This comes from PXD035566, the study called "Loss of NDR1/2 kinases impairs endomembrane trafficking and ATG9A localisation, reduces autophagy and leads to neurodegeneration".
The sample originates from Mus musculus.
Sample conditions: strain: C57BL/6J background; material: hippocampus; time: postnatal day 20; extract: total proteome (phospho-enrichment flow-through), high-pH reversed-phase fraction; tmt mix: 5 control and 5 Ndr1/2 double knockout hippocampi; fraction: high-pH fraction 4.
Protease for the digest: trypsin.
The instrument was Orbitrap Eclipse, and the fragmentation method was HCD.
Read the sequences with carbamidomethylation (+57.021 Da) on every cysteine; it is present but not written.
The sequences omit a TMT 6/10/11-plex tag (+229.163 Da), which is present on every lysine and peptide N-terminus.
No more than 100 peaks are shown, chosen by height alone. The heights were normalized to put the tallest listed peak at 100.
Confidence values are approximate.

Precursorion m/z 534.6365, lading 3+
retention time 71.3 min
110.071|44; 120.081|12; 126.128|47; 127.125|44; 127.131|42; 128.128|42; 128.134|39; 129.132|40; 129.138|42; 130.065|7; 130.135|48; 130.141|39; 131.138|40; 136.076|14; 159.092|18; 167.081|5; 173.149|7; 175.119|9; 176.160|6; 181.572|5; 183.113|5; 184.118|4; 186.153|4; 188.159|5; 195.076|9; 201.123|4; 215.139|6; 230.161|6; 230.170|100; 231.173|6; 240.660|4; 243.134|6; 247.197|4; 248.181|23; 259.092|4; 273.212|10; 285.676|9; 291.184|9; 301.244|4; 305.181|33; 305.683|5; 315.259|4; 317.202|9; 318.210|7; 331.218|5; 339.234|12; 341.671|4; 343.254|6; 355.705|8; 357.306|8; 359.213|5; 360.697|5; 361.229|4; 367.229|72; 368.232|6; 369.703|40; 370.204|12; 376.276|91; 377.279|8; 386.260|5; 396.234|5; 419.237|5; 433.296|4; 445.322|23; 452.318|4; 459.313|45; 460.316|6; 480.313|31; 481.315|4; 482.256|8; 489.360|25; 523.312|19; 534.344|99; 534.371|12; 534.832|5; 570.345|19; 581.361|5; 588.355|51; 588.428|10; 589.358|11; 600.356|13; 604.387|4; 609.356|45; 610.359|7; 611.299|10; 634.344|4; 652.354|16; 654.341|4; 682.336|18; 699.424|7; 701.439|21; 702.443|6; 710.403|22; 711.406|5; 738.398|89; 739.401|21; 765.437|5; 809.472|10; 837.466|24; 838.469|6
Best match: HLEEVLEM(+15.99)K
Est. probability: 0.99
Also possible: none
Mods: oxidation on M8; Molecular formula: C65[13C]8H122N14[15N]2O21S; Calculated monoisotopic mass: 1600.8900 Da; Mass error: -1.5 ppm; Explained intensity: 72%; Source protein: ELKS/Rab6-interacting/CAST family member 1 (Erc1, Q99MI1); Residues: 923-931; Taxon: Mus musculus; Residues the ladder does not order: none
Identified fragments: 110.071 [imm. H], 126.128 [tag reporter], 127.125 [tag reporter], 127.131 [tag reporter], 128.128 [tag reporter], 128.134 [tag reporter], 129.132 [tag reporter], 129.138 [tag reporter], 130.135 [tag reporter], 130.141 [tag reporter], 131.138 [tag reporter], 215.139 [internal LE-CO], 230.170 [tag ion], 231.173 [tag ion 13C], 240.660 [b2++], 243.134 [internal LE], 259.092 [internal EE], 305.181 [b3++], 305.683 [b3++ 13C], 339.234 [a1], 360.697 [b4-H2O++], 367.229 [b1], 368.232 [b1 13C], 369.703 [b4++], 370.204 [b4++ 13C], 376.276 [y1], 377.279 [y1 13C], 419.237 [b5++], 452.318 [a2], 459.313 [y2-CH4SO], 460.316 [y2-CH4SO 13C], 480.313 [b2], 481.315 [b2 13C], 523.312 [y2], 581.361 [a3], 588.355 [y3-CH4SO], 589.358 [y3-CH4SO 13C], 609.356 [b3], 610.359 [b3 13C], 634.344 [y3-H2O], 652.354 [y3], 701.439 [y4-CH4SO], 702.443 [y4-CH4SO 13C], 710.403 [a4], 711.406 [a4 13C], 738.398 [b4], 739.401 [b4 13C], 765.437 [y4], 809.472 [a5], 837.466 [b5], 838.469 [b5 13C]